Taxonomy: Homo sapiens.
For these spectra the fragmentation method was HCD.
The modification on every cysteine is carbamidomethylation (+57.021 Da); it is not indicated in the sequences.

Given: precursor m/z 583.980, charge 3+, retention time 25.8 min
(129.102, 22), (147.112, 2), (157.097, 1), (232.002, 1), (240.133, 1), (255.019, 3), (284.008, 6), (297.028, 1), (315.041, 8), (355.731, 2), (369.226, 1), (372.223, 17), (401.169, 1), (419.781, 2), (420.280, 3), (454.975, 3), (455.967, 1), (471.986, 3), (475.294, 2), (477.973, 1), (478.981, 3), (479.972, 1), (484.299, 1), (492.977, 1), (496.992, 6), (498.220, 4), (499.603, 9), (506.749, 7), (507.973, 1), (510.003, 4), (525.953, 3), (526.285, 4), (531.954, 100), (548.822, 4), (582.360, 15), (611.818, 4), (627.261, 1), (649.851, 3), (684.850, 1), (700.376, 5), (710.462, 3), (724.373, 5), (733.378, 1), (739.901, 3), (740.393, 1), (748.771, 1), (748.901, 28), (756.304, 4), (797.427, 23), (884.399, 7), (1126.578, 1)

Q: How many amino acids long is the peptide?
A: 17 residues.

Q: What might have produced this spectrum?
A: GVPPTSDEEKKPIPGAK
Assignment confidence: high, 99%

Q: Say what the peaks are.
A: 147.11 is y1; 372.22 is y4; 582.36 is y6; 710.46 is y7; 355.73 is y7++; 419.78 is y8++; 484.30 is y9++; 548.82 is y10++; 649.85 is y12++; 700.38 is y13++; 748.90 is y14++; 499.60 is y14+++; 797.43 is y15++; 531.95 is y15+++; 157.10 is b2; 475.29 is y9-H2O++; 739.90 is y14-H2O++; 740.39 is y14-NH3++; 129.10 is a2; 401.17 is int(PTSD); 498.22 is int(PPTSD); 627.26 is int(PPTSDE)